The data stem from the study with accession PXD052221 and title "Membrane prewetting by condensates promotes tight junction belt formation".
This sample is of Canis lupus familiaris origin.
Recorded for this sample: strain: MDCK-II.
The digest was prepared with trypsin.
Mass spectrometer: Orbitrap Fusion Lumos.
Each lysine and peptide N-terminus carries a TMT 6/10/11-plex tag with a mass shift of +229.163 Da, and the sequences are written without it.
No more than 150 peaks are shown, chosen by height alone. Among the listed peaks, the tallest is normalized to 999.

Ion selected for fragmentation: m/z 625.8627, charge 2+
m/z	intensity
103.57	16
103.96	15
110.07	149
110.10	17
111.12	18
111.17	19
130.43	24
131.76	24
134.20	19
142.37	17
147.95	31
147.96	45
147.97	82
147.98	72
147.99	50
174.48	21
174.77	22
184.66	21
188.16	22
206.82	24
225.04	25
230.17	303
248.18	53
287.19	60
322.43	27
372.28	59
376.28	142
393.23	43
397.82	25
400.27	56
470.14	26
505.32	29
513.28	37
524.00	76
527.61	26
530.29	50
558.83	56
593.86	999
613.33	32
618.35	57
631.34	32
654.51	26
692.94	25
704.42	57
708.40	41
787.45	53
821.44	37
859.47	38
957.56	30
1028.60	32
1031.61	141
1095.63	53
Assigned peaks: 376.28 y1 +K | 505.32 y2 +E | 704.42 y5 +AGA | 287.19 b1 +G | 400.27 b2 +L | 618.35 b4 +M[+15.9949]A | 787.45 y6-CH4SO | 372.28 a2 | 593.86 precursor-CH4SO 2+ | 230.17 tag ion
First choice: GLM[+15.9949]AGAEK [probable]
Modified residues: oxidation on M3; Elemental formula: C48[13C]8H97N11[15N]2O16S; Precursor mass error: +0.2 ppm; Bond coverage: 6 of 7; Precursor neutral mass: 1249.711 Da; Order not fixed by the main ion series: G5-A6